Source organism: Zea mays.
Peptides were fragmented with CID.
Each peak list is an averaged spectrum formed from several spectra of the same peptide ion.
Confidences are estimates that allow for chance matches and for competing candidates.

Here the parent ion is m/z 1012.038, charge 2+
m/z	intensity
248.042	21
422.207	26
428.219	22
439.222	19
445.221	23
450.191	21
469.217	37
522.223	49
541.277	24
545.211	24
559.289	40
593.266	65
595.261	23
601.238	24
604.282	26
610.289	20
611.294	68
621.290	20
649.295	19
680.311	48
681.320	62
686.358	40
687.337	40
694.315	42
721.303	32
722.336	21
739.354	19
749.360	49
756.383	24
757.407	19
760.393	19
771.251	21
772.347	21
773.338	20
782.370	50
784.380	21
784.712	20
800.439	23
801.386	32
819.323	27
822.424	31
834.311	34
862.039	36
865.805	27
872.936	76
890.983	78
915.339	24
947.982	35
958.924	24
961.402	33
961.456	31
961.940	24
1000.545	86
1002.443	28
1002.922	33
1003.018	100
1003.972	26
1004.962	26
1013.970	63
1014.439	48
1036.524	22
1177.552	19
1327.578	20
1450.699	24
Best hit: QNPQAAATQLSLLQQQQR
Assignment confidence: 0.99
PTMs: none
Calculated monoisotopic mass: 2022.0606 Da
Bond coverage: 9 of 17
Peaks accounted for:
ion	m/z
PQAAA internal	439.222
b4-H2O	450.191
b5-NH3	522.223
y4-H2O	541.277
y4	559.289
b6-NH3	593.266
b6	610.289
b7	681.320
y5	687.337
b8	782.370
y6	800.439
y16++	890.983
y17++	947.982
y8	1000.545
precursor-H2O++	1003.018